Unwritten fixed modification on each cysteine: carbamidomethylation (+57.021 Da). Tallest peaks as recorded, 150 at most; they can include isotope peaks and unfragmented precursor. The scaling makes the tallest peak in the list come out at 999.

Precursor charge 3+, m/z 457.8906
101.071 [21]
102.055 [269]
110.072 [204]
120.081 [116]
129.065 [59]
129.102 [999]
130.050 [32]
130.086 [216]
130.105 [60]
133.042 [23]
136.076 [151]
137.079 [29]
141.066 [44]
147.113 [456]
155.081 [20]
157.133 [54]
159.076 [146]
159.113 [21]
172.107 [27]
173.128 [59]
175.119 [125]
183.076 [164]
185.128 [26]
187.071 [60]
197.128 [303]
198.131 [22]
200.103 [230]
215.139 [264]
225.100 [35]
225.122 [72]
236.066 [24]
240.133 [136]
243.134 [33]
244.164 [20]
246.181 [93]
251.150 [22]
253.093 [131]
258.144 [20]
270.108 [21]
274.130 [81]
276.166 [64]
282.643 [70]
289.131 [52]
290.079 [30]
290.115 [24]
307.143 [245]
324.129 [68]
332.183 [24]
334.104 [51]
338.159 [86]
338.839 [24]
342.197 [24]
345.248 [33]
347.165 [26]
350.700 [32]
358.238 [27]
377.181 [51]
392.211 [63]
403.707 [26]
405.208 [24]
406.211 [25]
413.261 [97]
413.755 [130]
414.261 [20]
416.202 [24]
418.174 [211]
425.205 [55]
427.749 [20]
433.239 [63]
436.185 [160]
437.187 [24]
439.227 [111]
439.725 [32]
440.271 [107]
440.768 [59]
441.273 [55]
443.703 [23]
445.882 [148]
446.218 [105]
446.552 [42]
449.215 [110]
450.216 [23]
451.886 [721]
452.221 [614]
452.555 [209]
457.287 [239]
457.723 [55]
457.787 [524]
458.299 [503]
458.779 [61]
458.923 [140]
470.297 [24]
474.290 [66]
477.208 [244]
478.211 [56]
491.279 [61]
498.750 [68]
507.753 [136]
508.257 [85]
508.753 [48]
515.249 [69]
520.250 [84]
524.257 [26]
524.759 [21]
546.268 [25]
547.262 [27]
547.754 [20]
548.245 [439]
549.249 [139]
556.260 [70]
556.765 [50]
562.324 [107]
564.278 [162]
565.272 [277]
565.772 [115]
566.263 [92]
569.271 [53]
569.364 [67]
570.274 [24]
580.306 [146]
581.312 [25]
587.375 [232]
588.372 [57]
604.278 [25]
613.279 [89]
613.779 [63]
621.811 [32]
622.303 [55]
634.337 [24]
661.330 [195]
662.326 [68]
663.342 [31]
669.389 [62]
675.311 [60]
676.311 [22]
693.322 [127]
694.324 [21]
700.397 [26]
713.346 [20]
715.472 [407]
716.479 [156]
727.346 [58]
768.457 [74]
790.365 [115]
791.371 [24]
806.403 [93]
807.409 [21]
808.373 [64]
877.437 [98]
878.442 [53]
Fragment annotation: 147.113 y1 | 307.143 y2 | 436.185 y3 | 564.278 y4 | 282.643 y4^2 | 693.322 y5 | 347.165 y5^2 | 806.403 y6 | 403.707 y6^2 | 877.437 y7 | 439.227 y7^2 | 507.753 y8^2 | 338.839 y8^3 | 565.272 y9^2 | 377.181 y9^3 | 621.811 y10^2 | 243.134 b2 | 566.263 b5 | 808.373 b7 | 613.279 b10^2 | 129.102 y1-18 | 130.086 y1-17 | 289.131 y2-18 | 290.115 y2-17 | 418.174 y3-18 | 546.268 y4-18 | 547.262 y4-17 | 274.130 y4-17^2 | 675.311 y5-18 | 338.159 y5-18^2 | 498.750 y8-18^2 | 556.260 y9-18^2 | 225.122 b2-18 | 477.208 b4-18 | 548.245 b5-18 | 661.330 b6-18 | 790.365 b7-18 | 524.257 b9-18^2 | 604.278 b10-18^2 | 102.055 a1 | 215.139 a2 | 451.886 precursor-18^3 | 157.133 int AL-28 | 185.128 int AL | 225.100 int DH-28 | 240.133 int EK-18 | 253.093 int DH | 258.144 int EK | 290.079 int EC | 324.129 int DHA | 110.072 imm(H) | 133.042 imm(C(cam)) | 130.105 y1-18+i | 437.187 y3+i | 439.725 y7^2+i | 452.221 precursor-18^3+i | 452.555 precursor-18^3+2i | 478.211 b4-18+i | 508.257 y8^2+i | 508.753 y8^2+2i | 524.759 b9-18^2+i | 549.249 b5-18+i | 556.765 y9-18^2+i | 565.772 y9^2+i | 613.779 b10^2+i | 676.311 y5-18+i | 694.324 y5+i | 791.371 b7-18+i | 807.409 y6+i | 878.442 y7+i
Putative IDs:
  ELDHALEKECK: 0.99
Modifications: only the fixed ones
Formula: C57H94N16O21S
Calculated mass: 1370.6500 Da
Precursor mass error: -0.0 ppm
Intensity explained: 57%
Cleavages seen: 10 of 10
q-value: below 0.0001
Neutral mass: 1370.650 Da

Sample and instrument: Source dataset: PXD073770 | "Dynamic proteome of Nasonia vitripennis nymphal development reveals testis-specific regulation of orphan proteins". The analysed material came from Nasonia vitripennis. Tissues crushed in liquid nitrogen, lysed in PBS with 0.1% SDS and protease inhibitors; 15 µg short-run SDS-PAGE, single band in-gel reduced, alkylated, trypsin-digested; label-free nanoLC-MS/MS on Q Exactive HF. Protein digestion was performed with trypsin. These spectra were measured on Q Exactive HF.